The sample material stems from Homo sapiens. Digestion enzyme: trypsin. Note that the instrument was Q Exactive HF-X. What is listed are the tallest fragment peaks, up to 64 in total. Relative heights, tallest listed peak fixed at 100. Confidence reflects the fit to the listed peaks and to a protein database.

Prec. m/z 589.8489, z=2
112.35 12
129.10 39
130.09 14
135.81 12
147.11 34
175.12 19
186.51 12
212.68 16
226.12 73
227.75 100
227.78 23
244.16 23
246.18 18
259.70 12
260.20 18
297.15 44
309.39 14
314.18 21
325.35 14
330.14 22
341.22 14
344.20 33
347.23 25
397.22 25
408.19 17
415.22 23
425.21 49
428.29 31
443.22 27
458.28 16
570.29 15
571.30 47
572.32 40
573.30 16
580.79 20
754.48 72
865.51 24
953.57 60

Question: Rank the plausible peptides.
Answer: PQAQPTKPALK
P(correct): 99%

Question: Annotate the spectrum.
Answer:
129.10  y1-H2O
130.09  y1-NH3
147.11  y1
226.12  b2
260.20  y2
297.15  b3
397.22  a4
408.19  b4-NH3
425.21  b4
428.29  y4
754.48  y7
865.51  y8-NH3
953.57  y9